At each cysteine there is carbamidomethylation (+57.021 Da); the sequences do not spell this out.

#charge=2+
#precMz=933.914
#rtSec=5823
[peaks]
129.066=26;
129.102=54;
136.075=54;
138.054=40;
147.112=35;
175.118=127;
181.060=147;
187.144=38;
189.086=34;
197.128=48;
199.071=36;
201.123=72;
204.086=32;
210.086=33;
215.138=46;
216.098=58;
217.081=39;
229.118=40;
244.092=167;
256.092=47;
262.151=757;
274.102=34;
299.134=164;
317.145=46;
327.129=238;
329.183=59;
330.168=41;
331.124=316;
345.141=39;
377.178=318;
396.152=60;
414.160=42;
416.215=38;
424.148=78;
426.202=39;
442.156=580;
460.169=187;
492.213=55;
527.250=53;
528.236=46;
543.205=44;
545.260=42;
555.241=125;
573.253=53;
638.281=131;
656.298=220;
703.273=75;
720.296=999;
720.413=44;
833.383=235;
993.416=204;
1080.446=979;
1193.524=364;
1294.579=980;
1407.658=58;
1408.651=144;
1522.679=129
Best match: ESGADITLSCLPMDDSR [near certain, 99%]
PTMs: only the fixed ones
Formula: C74H123N21O31S2
Cleavages seen: 14 of 16
Order not shown by the fragments: E1-S2, P12-M13
Ion assignments: [(175.118, "y1"), (262.151, "y2"), (377.178, "y3"), (492.213, "y4"), (720.296, "y6"), (833.383, "y7"), (993.416, "y8"), (1080.446, "y9"), (1193.524, "y10"), (1294.579, "y11"), (1407.658, "y12"), (1522.679, "y13"), (217.081, "b2"), (274.102, "b3"), (345.141, "b4"), (460.169, "b5"), (573.253, "b6"), (703.273, "y6-NH3"), (199.071, "b2-H2O"), (256.092, "b3-H2O"), (327.129, "b4-H2O"), (442.156, "b5-H2O"), (555.241, "b6-H2O"), (656.298, "b7-H2O"), (189.086, "a2"), (317.145, "a4"), (545.260, "a6"), (129.066, "internal GA"), (187.144, "internal IT-CO"), (197.128, "internal IT-H2O"), (201.123, "internal LS"), (215.138, "internal IT"), (216.098, "internal SGA"), (229.118, "internal DI"), (244.092, "internal GAD"), (330.168, "internal DIT"), (331.124, "internal SGAD")]

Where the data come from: Derived from Glycine max. Sample conditions: material: leaf; setting: growth chamber, vermiculite; time: 28 days after planting. Protease: trypsin. Spectra were acquired on Q Exactive HF.